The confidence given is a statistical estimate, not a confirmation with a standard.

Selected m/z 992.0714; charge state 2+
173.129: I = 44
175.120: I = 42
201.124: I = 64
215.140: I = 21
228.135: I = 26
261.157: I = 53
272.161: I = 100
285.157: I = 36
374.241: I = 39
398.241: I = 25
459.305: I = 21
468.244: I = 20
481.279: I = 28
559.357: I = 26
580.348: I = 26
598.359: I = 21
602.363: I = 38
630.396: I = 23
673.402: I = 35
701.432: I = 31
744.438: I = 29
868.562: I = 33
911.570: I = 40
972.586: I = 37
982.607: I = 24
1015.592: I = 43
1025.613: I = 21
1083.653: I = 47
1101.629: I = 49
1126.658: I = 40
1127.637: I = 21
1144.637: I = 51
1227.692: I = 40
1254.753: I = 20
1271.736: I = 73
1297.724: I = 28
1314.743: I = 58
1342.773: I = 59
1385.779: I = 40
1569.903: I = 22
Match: TVAVNLAGIEGTLAAGK(carb)IGGK
Reliability: highly likely, 90%
Other contenders: none close
Modifications: carbamylation on K17
Molecular formula: C86H151N25O28
Precursor mass error: +6.2 ppm
Bonds covered: 11 of 20
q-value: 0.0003
Peak annotations: y3 (261.157) | y4 (374.241) | y6 (602.363) | y7 (673.402) | y8 (744.438) | y11 (1015.592) | y12 (1144.637) | y14 (1314.743) | y15 (1385.779) | b2 (201.124) | b3 (272.161) | b6 (598.359) | y14-NH3 (1297.724) | b5-NH3 (468.244) | b6-H2O (580.348) | a2 (173.129) | TL internal (215.140) | NL internal (228.135) | AVN internal (285.157) | AVNL internal (398.241)

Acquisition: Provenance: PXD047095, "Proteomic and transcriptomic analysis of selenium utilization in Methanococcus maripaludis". Biological source: Methanococcus maripaludis. Experimental condition: strain: JJ (DSM 2067); genome: CP026606; material: cells; medium: McSe medium. For digestion, trypsin was used. Tandem mass spectra were obtained on Q Exactive by means of HCD fragmentation.